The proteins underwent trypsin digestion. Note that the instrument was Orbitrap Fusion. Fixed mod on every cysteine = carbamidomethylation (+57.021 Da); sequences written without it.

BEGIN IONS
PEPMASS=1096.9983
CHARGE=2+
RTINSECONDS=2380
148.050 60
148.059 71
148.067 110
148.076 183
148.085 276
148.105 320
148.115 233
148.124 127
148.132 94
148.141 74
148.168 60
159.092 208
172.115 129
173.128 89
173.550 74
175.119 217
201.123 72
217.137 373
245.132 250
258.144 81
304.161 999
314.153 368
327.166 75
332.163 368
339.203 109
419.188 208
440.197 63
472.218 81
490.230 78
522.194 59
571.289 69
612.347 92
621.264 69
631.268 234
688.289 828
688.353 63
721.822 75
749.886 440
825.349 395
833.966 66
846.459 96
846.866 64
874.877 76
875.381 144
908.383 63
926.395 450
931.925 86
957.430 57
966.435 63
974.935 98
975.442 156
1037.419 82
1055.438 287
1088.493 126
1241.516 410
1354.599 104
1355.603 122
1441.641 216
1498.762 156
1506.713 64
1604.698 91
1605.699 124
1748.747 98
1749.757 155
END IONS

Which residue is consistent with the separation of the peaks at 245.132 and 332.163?
The spacing of 87.031 matches serine (S), whose residue mass is 87.032.

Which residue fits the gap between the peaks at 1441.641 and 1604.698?
Delta = 163.057; match: tyrosine (Y) (residue mass 163.063).

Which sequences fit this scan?
1. MLSLGSYSLWETHGPDDER (prob. 0.99)

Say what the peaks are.
159.092 -> W immonium | 173.128 -> internal LS-CO | 175.119 -> y1 | 201.123 -> internal LS | 217.137 -> a2 | 245.132 -> b2 | 258.144 -> internal SLG | 304.161 -> y2 | 314.153 -> b3-H2O | 332.163 -> b3 | 419.188 -> y3 | 571.289 -> b6-H2O | 621.264 -> y10++ | 631.268 -> y5 | 688.289 -> y6 | 825.349 -> y7 | 874.877 -> y15++ | 875.381 -> y15++ isotope | 908.383 -> y8-H2O | 926.395 -> y8 | 974.935 -> y17++ | 975.442 -> y17++ isotope | 1037.419 -> y9-H2O | 1055.438 -> y9 | 1088.493 -> precursor-NH3++ | 1241.516 -> y10 | 1354.599 -> y11 | 1355.603 -> y11 isotope | 1441.641 -> y12 | 1604.698 -> y13 | 1605.699 -> y13 isotope | 1748.747 -> y15 | 1749.757 -> y15 isotope

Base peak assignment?
The m/z 304.161 peak is y2, meaning the last 2 residues (ER), charge 1+.

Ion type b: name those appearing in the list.
b2 and b3.

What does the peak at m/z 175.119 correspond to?
The ion at m/z 175.119 is y1, corresponding to the last residue (R), charge 1+.